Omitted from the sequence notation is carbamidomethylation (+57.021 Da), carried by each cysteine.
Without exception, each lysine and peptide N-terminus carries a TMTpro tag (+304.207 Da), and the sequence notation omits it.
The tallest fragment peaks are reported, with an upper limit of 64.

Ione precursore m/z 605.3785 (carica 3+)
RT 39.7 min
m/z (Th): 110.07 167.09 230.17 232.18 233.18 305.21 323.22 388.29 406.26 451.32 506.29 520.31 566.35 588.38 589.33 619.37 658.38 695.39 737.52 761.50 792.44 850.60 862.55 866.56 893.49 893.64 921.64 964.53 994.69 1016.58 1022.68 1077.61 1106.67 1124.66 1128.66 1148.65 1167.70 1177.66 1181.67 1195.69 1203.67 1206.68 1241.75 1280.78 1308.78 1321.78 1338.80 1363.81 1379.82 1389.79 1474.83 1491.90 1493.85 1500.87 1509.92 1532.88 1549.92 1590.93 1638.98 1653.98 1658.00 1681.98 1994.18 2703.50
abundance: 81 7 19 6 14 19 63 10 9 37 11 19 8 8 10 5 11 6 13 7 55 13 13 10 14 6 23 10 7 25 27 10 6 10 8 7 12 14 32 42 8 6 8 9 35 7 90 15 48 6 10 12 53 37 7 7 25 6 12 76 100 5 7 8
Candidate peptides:
1. KLATPEDK | confident
PTMs: only the fixed ones | Calculated monoisotopic mass: 1813.1131 Da | Error: +0.3 ppm | Share of listed intensity explained: 20% | Backbone bonds with an ion: 7 of 7 | Residues whose order the peaks leave open: none
Annotation: 792.44 -> y(4) | 451.32 -> y(1) | 1022.68 -> b(4) | 921.64 -> b(3) | 305.21 -> cleaved tag | 1363.81 -> b(7) | 893.49 -> y(5) | 737.52 -> b(1) | 850.60 -> b(2) | 964.53 -> y(6) | 1077.61 -> y(7) | 566.35 -> y(2) | 994.69 -> a(4) | 893.64 -> a(3) | 695.39 -> y(3)

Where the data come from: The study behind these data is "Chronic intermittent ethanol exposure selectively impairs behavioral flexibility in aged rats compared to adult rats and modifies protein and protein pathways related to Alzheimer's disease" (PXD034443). organism=Rattus norvegicus. Sample conditions: material: hippocampus; time: aged (70 weeks old at start); tmt mix: ethanol gavage and water gavage rats; fraction: 10. Cleaved with trypsin. The peptides were measured on Q Exactive HF.